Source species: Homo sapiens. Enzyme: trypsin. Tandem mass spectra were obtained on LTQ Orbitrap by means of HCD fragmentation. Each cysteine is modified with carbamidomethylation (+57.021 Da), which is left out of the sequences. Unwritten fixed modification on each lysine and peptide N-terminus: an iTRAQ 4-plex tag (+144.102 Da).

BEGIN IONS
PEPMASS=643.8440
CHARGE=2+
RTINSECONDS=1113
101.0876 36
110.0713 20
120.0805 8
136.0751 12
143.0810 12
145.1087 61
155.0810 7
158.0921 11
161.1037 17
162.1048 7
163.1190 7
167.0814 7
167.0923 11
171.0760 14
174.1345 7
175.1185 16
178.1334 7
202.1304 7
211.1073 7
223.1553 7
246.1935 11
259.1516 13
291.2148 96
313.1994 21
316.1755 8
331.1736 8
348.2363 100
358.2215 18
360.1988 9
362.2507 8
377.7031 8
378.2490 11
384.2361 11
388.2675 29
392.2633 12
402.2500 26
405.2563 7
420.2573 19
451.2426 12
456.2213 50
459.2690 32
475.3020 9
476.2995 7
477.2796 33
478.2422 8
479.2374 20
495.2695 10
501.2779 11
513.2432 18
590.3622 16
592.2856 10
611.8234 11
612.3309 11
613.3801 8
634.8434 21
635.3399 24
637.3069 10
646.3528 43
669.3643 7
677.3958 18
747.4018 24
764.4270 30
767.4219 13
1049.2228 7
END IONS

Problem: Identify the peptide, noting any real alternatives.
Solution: NTYSSLEGK (99%)

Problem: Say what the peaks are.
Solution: y1 = 291.21 | y2 = 348.24 | y3 = 477.28 | y4 = 590.36 | y5 = 677.40 | y6 = 764.43 | b1 = 259.15 | b2 = 360.20 | y3-H2O = 459.27 | y6-NH3 = 747.40 | b4-H2O = 592.29 | a3 = 495.27 | parent-H2O^2+ = 634.84 | imm. Y = 136.08 | intact tag = 145.11 | parent-H2O^2+ isotope = 635.34

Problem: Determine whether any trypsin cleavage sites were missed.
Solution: Missed sites: 0.

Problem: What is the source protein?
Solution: Multimerin-1 (MMRN1, Q13201), residues 354 to 362.

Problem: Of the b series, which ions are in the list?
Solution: b1 and b2.

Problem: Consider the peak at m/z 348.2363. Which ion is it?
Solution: You are looking at y2 at m/z 348.2363, which corresponds to the last 2 residues (GK), charge 1+.